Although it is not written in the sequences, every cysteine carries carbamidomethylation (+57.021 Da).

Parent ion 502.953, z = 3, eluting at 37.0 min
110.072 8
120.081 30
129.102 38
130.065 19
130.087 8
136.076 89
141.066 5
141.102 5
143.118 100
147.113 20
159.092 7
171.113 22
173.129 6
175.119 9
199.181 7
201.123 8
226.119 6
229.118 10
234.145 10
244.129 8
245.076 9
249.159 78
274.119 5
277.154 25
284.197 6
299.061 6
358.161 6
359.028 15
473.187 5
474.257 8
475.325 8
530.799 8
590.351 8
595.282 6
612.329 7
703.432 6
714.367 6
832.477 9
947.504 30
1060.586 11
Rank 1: GIIYIDEIDKISK, 99%
Modifications: none; Molecular formula: C69H115N15O22; Monoisotopic mass: 1505.8341 Da; Matched intensity: 80%; Protein: ATP-dependent Clp protease ATP-binding subunit ClpX (clpX_1, A0A173TBC7); Residues: 181-193; Observed mass: 1505.837 Da
Fragment annotation:
y1-H2O	129.102
y1-NH3	130.087
Y immonium	136.076
a2	143.118
y1	147.113
b2	171.113
int IS-CO	173.129
int IS	201.123
int ID	229.118
y2	234.145
int DK	244.129
int DE	245.076
int IY-CO	249.159
int IY	277.154
b3	284.197
int IDE	358.161
int DEID	473.187
y8++	474.257
y4	475.325
y9++	530.799
y5	590.351
y10++	612.329
y6	703.432
y7	832.477
y8	947.504
y9	1060.586

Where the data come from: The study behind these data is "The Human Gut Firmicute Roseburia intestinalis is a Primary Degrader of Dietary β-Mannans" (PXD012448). Source species: Roseburia intestinalis L1-82. Experimental condition: strain: L1-82; genome: PRJNA30005; medium: YCFA with 0.5% acetylated galactoglucomannan; time: mid-exponential phase. The proteins had been digested by trypsin. The instrument in this experiment was Q Exactive; ions were fragmented by HCD.